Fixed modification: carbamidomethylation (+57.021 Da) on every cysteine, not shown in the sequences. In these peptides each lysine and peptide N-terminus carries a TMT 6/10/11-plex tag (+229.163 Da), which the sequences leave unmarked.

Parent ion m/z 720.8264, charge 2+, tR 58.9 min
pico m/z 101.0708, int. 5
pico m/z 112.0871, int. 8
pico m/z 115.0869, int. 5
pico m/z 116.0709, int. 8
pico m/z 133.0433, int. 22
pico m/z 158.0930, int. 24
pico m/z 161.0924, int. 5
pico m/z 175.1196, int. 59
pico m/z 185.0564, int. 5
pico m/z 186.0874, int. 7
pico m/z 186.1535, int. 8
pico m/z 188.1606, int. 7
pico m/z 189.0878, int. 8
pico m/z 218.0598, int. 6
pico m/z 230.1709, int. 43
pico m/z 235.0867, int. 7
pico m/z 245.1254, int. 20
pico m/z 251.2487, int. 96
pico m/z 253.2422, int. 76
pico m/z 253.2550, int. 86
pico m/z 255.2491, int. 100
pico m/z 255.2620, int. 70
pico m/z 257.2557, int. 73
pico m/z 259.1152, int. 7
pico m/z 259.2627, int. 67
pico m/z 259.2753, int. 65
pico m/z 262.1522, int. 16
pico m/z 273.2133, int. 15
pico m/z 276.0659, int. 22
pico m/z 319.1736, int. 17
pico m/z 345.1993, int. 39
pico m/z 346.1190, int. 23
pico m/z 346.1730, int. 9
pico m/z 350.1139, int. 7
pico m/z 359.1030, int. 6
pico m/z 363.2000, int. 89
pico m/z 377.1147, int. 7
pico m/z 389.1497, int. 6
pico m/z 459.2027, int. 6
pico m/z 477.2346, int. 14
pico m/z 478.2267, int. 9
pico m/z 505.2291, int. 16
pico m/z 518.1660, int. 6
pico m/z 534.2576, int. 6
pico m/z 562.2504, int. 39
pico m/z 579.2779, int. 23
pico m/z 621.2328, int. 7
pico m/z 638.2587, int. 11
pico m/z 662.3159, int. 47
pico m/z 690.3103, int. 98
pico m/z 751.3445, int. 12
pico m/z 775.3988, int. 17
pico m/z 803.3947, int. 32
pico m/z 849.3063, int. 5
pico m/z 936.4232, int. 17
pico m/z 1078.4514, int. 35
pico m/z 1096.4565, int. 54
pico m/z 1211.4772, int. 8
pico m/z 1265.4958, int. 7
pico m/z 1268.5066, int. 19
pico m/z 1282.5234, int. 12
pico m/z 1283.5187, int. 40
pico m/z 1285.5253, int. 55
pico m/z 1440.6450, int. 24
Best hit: DCGQLCDTSR - near certain
Mods: only the fixed ones | Formula: C52[13C]4H94N17[15N]O22S2 | Calculated monoisotopic mass: 1439.6336 Da | Bond coverage: 9 of 9 | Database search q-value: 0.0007 | Measured neutral mass: 1439.638 Da | Residues the ladder does not order: none
Assigned peaks:
pico m/z 101.0708, int. 5 Q immonium
pico m/z 112.0871, int. 8 R-17 immonium
pico m/z 115.0869, int. 5 n/a
pico m/z 116.0709, int. 8 n/a
pico m/z 133.0433, int. 22 C(cam) immonium
pico m/z 158.0930, int. 24 y1-17
pico m/z 161.0924, int. 5 n/a
pico m/z 175.1196, int. 59 y1
pico m/z 185.0564, int. 5 n/a
pico m/z 186.0874, int. 7 n/a
pico m/z 186.1535, int. 8 n/a
pico m/z 188.1606, int. 7 n/a
pico m/z 189.0878, int. 8 n/a
pico m/z 218.0598, int. 6 n/a
pico m/z 230.1709, int. 43 cleaved tag
pico m/z 235.0867, int. 7 n/a
pico m/z 245.1254, int. 20 y2-17
pico m/z 251.2487, int. 96 n/a
pico m/z 253.2422, int. 76 n/a
pico m/z 253.2550, int. 86 n/a
pico m/z 255.2491, int. 100 n/a
pico m/z 255.2620, int. 70 n/a
pico m/z 257.2557, int. 73 n/a
pico m/z 259.1152, int. 7 n/a
pico m/z 259.2627, int. 67 n/a
pico m/z 259.2753, int. 65 n/a
pico m/z 262.1522, int. 16 y2
pico m/z 273.2133, int. 15 n/a
pico m/z 276.0659, int. 22 n/a
pico m/z 319.1736, int. 17 n/a
pico m/z 345.1993, int. 39 b1
pico m/z 346.1190, int. 23 internal-CGQ
pico m/z 346.1730, int. 9 y3-17
pico m/z 350.1139, int. 7 n/a
pico m/z 359.1030, int. 6 internal-CDT-18
pico m/z 363.2000, int. 89 y3
pico m/z 377.1147, int. 7 internal-CDT
pico m/z 389.1497, int. 6 internal-LCD
pico m/z 459.2027, int. 6 internal-CGQL
pico m/z 477.2346, int. 14 a2
pico m/z 478.2267, int. 9 y4
pico m/z 505.2291, int. 16 b2
pico m/z 518.1660, int. 6 n/a
pico m/z 534.2576, int. 6 a3
pico m/z 562.2504, int. 39 b3
pico m/z 579.2779, int. 23 n/a
pico m/z 621.2328, int. 7 y5-17
pico m/z 638.2587, int. 11 y5
pico m/z 662.3159, int. 47 a4
pico m/z 690.3103, int. 98 b4
pico m/z 751.3445, int. 12 y6
pico m/z 775.3988, int. 17 a5
pico m/z 803.3947, int. 32 b5
pico m/z 849.3063, int. 5 n/a
pico m/z 936.4232, int. 17 y8
pico m/z 1078.4514, int. 35 b7
pico m/z 1096.4565, int. 54 y9
pico m/z 1211.4772, int. 8 n/a
pico m/z 1265.4958, int. 7 n/a
pico m/z 1268.5066, int. 19 n/a
pico m/z 1282.5234, int. 12 n/a
pico m/z 1283.5187, int. 40 n/a
pico m/z 1285.5253, int. 55 n/a
pico m/z 1440.6450, int. 24 precursor

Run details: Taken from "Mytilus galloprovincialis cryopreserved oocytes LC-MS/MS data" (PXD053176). The origin of the sample is Mytilus galloprovincialis. Conditions of this sample: material: oocytes; multiplexed conditions: seawater control, DMSO 1.5 M, ethylene glycol 1.5 M, each cryoprotectant with flash freezing or monitored slow freezing; fraction: 1. The peptides come from proteins digested with trypsin. These spectra were measured on LTQ Orbitrap Elite.